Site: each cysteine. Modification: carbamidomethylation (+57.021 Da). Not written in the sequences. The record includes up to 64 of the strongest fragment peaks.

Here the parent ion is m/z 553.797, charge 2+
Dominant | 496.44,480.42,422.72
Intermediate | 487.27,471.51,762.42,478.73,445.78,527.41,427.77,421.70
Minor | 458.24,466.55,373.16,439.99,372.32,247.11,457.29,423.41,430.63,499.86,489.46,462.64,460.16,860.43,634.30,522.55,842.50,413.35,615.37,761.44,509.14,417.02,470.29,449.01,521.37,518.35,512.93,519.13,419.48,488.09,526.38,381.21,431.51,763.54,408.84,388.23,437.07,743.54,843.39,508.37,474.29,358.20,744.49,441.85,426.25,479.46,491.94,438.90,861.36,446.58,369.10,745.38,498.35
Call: DTKKCKVVE [very high]
PTMs: only the fixed ones; Chemical formula: C46H83N13O16S; Matched intensity: 43%; Cleavages seen: 8 of 8; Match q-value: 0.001; Protein: N-terminal acetyltransferase A complex subunit nat1 (nat1, O74985); Residues: 340-348; Organism: Schizosaccharomyces pombe; Measured neutral mass: 1105.579 Da
Fragment ions:
| m/z | ion |
|---|---|
| 247.11 | y2+ |
| 445.78 | y7++ |
| 457.29 | y4-NH3+ |
| 474.29 | y4+ |
| 480.42 | b8++ |
| 487.27 | y8-H2O++ |
| 496.44 | y8++ |
| 615.37 | b5-H2O+ |
| 634.30 | y5+ |
| 761.44 | b6+ |
| 762.42 | y6+ |
| 763.54 | y6+ 13C |
| 842.50 | b7-H2O+ |
| 860.43 | b7+ |
| 861.36 | b7+ 13C |

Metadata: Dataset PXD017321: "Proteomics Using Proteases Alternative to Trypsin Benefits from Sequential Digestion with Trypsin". Source species: Schizosaccharomyces pombe OY26. The peptide ions were fragmented by CID; the mass spectrometer was LTQ Orbitrap Elite. Fragments were measured at unit resolution, so match them within 0.5 m/z.